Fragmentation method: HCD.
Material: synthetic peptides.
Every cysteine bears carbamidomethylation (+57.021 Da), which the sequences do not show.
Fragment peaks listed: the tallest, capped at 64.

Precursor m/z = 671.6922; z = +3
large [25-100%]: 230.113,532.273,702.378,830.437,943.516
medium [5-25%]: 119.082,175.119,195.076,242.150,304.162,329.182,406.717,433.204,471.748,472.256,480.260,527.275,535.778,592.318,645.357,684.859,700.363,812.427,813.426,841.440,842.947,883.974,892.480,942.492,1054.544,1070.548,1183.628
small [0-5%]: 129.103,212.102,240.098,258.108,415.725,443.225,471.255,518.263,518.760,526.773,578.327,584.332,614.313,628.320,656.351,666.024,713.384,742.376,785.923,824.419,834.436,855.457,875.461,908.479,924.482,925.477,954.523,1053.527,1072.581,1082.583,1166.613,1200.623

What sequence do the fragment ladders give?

The precursor has m/z 671.6922 and charge 3+, which gives a neutral mass of 2012.055 Da.

Take water plus a proton (19.018) as the start and read the y series from the C-terminus:
y1 175.119: +156.101 = R
y2 304.162: +129.043 = E
y3 433.204: +129.042 = E
y4 532.273: +99.069 = V
y5 645.357: +113.084 = L/I
y6 702.378: +57.021 = G
y7 830.437: +128.059 = Q
y8 943.516: +113.079 = L/I
y10 1200.623: +257.107 = tentatively A + W, or E + Q, order unknown
From the final y ion to the whole peptide (MH+): 812.44 = a gap, left open

b ladder as read from the N-terminus, with a proton (1.007) as the base:
b2 230.113: +229.106 = tentatively Q + T, order unknown
b3 329.182: +99.069 = V
b4 443.225: +114.043 = N
b6 700.363: +257.138 = tentatively E + K, or R + T, order unknown
b8 942.492: +242.129 = tentatively E + L/I, or K + N, order unknown
b9 1070.548: +128.056 = Q
b10 1183.628: +113.080 = L/I

b 700.363 plus y 1200.623 differs from the neutral mass plus two protons by 113.08 = L/I
b 942.492 plus y 1200.623 differs from the neutral mass plus two protons by 129.05 = E

The steps fix [gap 229.106]VN[gap 257.138]LEQLQGLVEER, where a mass stands for residues that they leave open. I and L are not distinguished.

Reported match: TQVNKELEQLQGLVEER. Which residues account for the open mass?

TQ weighs 229.106, for the gap of 229.106.
KE weighs 257.138, for the gap of 257.138.
Total: 2012.054 Da calculated, 2012.055 Da from the precursor.

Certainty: near certain, 99%
Matched peaks:
175.12 → y1
304.16 → y2
433.20 → y3
532.27 → y4
645.36 → y5
702.38 → y6
830.44 → y7
415.73 → y7 2+
943.52 → y8
1200.62 → y10
785.92 → y13 2+
842.95 → y14 2+
892.48 → y15 2+
230.11 → b2
329.18 → b3
443.23 → b4
700.36 → b6
942.49 → b8
471.75 → b8 2+
1070.55 → b9
535.78 → b9 2+
1183.63 → b10
592.32 → b10 2+
656.35 → b11 2+
684.86 → b12 2+
855.46 → b15 2+
812.43 → y7-H2O
406.72 → y7-H2O 2+
1054.54 → y9-NH3
834.44 → y14-NH3 2+
883.97 → y15-NH3 2+
212.10 → b2-H2O
924.48 → b8-H2O
1053.53 → b9-NH3
526.77 → b9-H2O 2+
1166.61 → b10-NH3
240.10 → EQ-H2O internal
242.15 → QL internal
258.11 → EQ internal
471.26 → VNKE internal
925.48 → b8-H2O 13C